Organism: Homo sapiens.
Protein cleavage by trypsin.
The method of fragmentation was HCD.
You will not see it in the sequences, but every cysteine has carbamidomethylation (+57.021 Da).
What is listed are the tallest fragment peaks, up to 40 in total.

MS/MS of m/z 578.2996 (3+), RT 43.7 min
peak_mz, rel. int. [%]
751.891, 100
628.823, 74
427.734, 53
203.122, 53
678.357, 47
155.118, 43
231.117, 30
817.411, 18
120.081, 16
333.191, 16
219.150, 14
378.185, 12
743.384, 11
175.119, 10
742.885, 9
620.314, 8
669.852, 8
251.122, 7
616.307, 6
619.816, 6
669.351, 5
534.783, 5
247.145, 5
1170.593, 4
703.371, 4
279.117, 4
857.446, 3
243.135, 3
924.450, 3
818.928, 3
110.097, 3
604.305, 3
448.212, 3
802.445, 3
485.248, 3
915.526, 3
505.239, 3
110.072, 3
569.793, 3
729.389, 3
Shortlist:
#1 VMFVTSVDHLRDSAR: 99%
Monoisotopic mass: 1731.8726 Da
Precursor mass error: +2.5 ppm
Intensity explained: 86%
Protein match: Protocadherin-12 (PCDH12, Q9NPG4)
Protein's organism: Homo sapiens
Matched peaks: 110.072: imm. H, 120.081: imm. F, 175.119: y_1, 203.122: a_2, 219.150: internal-FV-CO, 231.117: b_2, 247.145: internal-FV, 251.122: internal-MF-CO, 279.117: internal-MF, 333.191: y_3, 378.185: b_3, 427.734: y_7 2+, 448.212: y_4, 485.248: y_8 2+, 534.783: y_9 2+, 619.816: y_11-H2O 2+, 620.314: y_11-NH3 2+, 628.823: y_11 2+, 669.351: y_12-H2O 2+, 669.852: y_12-H2O 2+ iso1, 678.357: y_12 2+, 742.885: y_13-H2O 2+, 743.384: y_13-NH3 2+, 751.891: y_13 2+, 817.411: y_14 2+